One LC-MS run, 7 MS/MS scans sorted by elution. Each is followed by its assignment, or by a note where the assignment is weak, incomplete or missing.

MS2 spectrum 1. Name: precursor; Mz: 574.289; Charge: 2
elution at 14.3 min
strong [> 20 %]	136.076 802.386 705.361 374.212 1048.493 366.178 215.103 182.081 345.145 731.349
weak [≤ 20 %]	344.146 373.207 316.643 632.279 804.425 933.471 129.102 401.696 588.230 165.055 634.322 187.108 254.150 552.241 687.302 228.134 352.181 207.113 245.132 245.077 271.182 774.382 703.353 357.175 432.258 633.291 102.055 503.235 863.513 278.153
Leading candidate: VDEVAEQVMK
How sure: 0.99
Not ruled out: -
Explained intensity: 30%; Measured neutral mass: 1146.563 Da; Order not shown by the fragments: E6-V8, M9-K10
Assigned peaks: 278.153 y2, 634.322 y5, 705.361 y6, 804.425 y7, 933.471 y8, 1048.493 y9, 215.103 b2, 344.146 b3, 129.102 y1-H2O, 187.108 a2, 357.175 internal EQV, 102.055 imm E

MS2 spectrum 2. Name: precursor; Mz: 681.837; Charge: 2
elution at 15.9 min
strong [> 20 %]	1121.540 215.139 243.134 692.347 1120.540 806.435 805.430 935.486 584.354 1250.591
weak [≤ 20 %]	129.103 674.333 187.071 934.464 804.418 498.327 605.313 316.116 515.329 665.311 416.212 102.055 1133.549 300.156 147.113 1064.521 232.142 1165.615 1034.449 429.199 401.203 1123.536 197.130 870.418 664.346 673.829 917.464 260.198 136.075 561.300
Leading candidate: LEGEELSSEEIK
How sure: 0.99
Not ruled out: -
Explained intensity: 50%; Source protein: Elongation factor G (SAMN02745219_00901, A0A1M6DGA6); Protein positions: 226-237; Measured neutral mass: 1361.659 Da; Order not shown by the fragments: L1-E2, S8-E10
Assigned peaks: 147.113 y1, 260.198 y2, 605.313 y5, 692.347 y6, 805.430 y7, 1120.540 y10, 243.134 b2, 300.156 b3, 429.199 b4, 129.103 y1-H2O, 674.333 y6-H2O, 215.139 a2, 401.203 a4, 187.071 internal EG, 316.116 internal EGE, 102.055 imm E, 806.435 y7 13C

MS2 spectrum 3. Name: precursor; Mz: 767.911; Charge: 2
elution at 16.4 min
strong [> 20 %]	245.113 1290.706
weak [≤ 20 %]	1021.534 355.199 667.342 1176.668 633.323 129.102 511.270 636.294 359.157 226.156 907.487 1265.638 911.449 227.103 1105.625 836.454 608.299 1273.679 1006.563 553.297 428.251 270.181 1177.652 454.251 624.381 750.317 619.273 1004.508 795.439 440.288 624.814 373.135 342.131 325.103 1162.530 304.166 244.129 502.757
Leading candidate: VGLPEKPPSTVANPE
How sure: 0.90
Not ruled out: -
Explained intensity: 77%; Source protein: CoB--CoM heterodisulfide reductase subunit C (SAMN02745218_02307, A0A1M5BTE5); Protein positions: 143-157; Measured neutral mass: 1533.807 Da; Order not shown by the fragments: V1-L3, P4-K6, P7-T10, P14-E15
Assigned peaks: 245.113 y2, 359.157 y3, 911.449 y9, 1265.638 y12, 633.323 y12^2, 270.181 b3, 1006.563 b10, 1105.625 b11, 1176.668 b12, 1290.706 b13, 227.103 y2-H2O, 342.131 y3-NH3, 1021.534 y10-H2O, 511.270 y10-H2O^2, 624.814 y12-NH3^2, 1273.679 b13-NH3, 129.102 a2, 226.156 internal KP, 355.199 internal PEK, 553.297 internal PPSTVA

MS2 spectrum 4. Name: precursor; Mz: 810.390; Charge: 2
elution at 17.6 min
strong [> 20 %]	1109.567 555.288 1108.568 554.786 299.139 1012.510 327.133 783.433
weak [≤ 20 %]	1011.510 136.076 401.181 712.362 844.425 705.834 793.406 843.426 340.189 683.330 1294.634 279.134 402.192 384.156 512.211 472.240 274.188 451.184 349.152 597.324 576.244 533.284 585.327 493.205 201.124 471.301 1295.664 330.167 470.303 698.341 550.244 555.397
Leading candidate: YYGQPPAPVDEEVR
How sure: 0.90
Not ruled out: -
Explained intensity: 33%; Measured neutral mass: 1618.765 Da; Order not shown by the fragments: P6-A7, P8-E12, V13-R14
Assigned peaks: 274.188 y2, 843.426 y7, 1011.510 y9, 1108.568 y10, 554.786 y10^2, 327.133 b2, 384.156 b3, 512.211 b4, 299.139 a2, 349.152 internal YGQ, 136.076 imm Y

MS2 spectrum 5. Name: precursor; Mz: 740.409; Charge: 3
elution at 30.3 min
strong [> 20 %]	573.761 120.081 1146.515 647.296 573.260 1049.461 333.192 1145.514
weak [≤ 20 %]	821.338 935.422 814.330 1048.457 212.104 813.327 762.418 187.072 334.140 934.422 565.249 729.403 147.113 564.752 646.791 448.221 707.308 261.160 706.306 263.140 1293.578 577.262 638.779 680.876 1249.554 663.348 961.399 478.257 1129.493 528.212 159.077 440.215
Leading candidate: SHPVEIVPPPGLEIEVPAPNK
How sure: 0.35
Not ruled out: none of these - 0.65
Measured neutral mass: 2218.205 Da
Assigned peaks: 147.113 y1, 261.160 y2, 680.876 y13^2, 729.403 y14^2, 663.348 b6, 762.418 b7

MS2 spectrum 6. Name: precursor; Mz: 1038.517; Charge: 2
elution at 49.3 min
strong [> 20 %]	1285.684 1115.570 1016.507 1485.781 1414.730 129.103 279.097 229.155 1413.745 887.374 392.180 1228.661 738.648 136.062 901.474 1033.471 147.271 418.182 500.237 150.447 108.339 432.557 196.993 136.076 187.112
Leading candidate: YDLAEAQGLVDQVEQELR
How sure: 0.90
Not ruled out: -
Explained intensity: 49%; Source protein: ATP synthase subunit delta (atpH, A0A1M6HNW3); Protein positions: 15-32; Measured neutral mass: 2075.019 Da; Order not shown by the fragments: Y1-D2, A4-A6, Q12-R18
Assigned peaks: 901.474 y7, 1016.507 y8, 1115.570 y9, 1228.661 y10, 1285.684 y11, 1413.745 y12, 279.097 b2, 392.180 b3, 500.237 internal EQEL, 136.076 imm Y

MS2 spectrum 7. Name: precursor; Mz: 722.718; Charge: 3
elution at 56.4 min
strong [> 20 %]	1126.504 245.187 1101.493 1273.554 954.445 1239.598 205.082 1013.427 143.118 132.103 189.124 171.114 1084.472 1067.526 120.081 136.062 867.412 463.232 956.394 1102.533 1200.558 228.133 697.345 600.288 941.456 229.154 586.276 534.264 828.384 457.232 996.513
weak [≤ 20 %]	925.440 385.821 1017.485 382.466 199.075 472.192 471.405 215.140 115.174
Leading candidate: QTPEQIVEAALQEDVQVVGL
How sure: 0.75
Not ruled out: none of these - 0.25
Measured neutral mass: 2165.132 Da
Assigned peaks: 132.103 y1, 189.124 y2, 697.345 b6, 996.513 b9, 1067.526 b10, 171.114 y2-H2O

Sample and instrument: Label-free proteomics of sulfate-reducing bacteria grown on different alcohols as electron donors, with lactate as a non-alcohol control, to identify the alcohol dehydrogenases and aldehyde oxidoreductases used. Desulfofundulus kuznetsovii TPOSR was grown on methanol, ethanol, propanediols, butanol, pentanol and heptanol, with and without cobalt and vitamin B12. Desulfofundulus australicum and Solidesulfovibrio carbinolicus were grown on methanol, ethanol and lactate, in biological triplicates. Experimental condition: organism: Desulfofundulus kuznetsovii; strain: TPOSR; material: cells; genotype: wild type; treatment: electron donor: butanol; dose: 5 mM; medium: sulfate basal medium with cobalt and vitamin B12; time: mid-exponential phase; setting: 55 °C. Proteins were subjected to digestion with trypsin. MS instrument: Orbitrap Exploris 480 | fragmentation: HCD.